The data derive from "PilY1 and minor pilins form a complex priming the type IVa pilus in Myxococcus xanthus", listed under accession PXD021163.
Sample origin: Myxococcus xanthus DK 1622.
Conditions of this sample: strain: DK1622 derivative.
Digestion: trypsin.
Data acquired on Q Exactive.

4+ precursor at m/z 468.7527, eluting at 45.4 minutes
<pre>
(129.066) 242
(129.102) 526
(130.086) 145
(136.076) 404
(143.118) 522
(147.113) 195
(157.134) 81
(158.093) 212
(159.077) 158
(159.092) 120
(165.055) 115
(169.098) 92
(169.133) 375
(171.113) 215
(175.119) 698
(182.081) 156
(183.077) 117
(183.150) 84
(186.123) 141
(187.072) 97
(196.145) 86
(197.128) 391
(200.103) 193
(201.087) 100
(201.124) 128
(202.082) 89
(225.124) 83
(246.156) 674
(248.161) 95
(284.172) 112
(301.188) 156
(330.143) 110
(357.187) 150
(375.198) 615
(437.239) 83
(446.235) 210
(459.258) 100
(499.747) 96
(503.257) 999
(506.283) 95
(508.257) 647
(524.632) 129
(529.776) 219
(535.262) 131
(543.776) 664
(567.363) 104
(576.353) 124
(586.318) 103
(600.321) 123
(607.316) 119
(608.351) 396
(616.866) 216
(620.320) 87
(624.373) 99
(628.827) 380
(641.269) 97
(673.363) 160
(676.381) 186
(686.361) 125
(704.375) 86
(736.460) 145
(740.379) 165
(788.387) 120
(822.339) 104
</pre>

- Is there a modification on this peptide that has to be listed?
  The answer is no.

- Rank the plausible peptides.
  SNQLAHHLNALGLGAEAR, very high

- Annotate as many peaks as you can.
  - internal GA, 129.066
- internal LG-28, 143.118
- y1-17, 158.093
- internal LG, 171.113
- y1, 175.119
- internal AE-18, 183.077
- internal AE, 201.087
- b2, 202.082
- y2, 246.156
- b3, 330.143
- y3-18, 357.187
- y3, 375.198
- y4, 446.235
- b9-17^2+, 499.747
- y5, 503.257
- b9^2+, 508.257
- b10-17^2+, 535.262
- b10^2+, 543.776
- b11^2+, 600.321
- b12-17^2+, 620.320
- b12^2+, 628.827
- y7, 673.363
- b7, 788.387